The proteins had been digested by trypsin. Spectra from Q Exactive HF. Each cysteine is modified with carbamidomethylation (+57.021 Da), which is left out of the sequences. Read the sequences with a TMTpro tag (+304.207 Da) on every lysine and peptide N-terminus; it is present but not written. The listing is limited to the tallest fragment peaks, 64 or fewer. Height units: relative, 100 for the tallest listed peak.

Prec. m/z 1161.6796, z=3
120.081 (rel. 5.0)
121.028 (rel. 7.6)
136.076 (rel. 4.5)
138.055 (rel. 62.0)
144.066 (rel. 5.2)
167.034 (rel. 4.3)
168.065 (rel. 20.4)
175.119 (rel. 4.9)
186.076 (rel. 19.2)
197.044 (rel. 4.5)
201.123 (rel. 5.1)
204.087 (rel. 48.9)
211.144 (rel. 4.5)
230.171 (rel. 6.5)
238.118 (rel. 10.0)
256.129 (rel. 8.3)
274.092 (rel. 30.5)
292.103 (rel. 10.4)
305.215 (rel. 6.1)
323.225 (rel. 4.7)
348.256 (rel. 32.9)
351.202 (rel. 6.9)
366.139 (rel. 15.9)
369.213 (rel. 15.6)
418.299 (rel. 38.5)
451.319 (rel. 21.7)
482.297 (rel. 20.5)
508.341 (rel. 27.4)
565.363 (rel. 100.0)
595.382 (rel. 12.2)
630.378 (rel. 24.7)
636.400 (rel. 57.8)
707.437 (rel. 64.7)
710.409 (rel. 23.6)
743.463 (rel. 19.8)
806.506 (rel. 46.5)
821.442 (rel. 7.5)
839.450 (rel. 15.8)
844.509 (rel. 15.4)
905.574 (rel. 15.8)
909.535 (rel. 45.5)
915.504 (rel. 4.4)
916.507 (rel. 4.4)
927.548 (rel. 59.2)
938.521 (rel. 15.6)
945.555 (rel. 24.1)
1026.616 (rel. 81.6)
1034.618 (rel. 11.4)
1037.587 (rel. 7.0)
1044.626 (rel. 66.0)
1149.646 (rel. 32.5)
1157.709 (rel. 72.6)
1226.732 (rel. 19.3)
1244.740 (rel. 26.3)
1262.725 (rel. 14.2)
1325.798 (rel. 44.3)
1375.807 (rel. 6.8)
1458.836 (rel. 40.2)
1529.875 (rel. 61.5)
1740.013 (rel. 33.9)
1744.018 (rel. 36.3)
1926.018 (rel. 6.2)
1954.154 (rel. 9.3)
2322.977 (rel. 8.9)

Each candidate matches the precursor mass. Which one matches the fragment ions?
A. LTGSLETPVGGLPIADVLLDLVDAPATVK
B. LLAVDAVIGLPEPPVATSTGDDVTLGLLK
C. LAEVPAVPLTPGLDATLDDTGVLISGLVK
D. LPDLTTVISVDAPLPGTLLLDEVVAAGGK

D - LPDLTTVISVDAPLPGTLLLDEVVAAGGK. Matched b and y ion counts: 2 for A, 2 for B, 2 for C and 24 for D.

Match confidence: 0.99
Labelled peaks:
m/z 201.123: int. TV
m/z 211.144: int. PL
m/z 238.118: int. PGT-H2O
m/z 256.129: int. PGT
m/z 305.215: tag ion
m/z 369.213: int. LPGT
m/z 418.299: b1
m/z 451.319: y1
m/z 482.297: int. PGTLL
m/z 508.341: y2
m/z 565.363: y3
m/z 595.382: int. PGTLLL
m/z 630.378: b3
m/z 636.400: y4
m/z 707.437: y5
m/z 743.463: b4
m/z 806.506: y6
m/z 844.509: b5
m/z 905.574: y7
m/z 927.548: b6-H2O
m/z 945.555: b6
m/z 1026.616: b7-H2O
m/z 1034.618: y8
m/z 1044.626: b7
m/z 1149.646: y9
m/z 1157.709: b8
m/z 1226.732: b9-H2O
m/z 1244.740: b9
m/z 1262.725: y10
m/z 1325.798: b10-H2O
m/z 1375.807: y11
m/z 1458.836: b11
m/z 1529.875: b12
m/z 1740.013: b14
m/z 1744.018: y15
m/z 1954.154: y17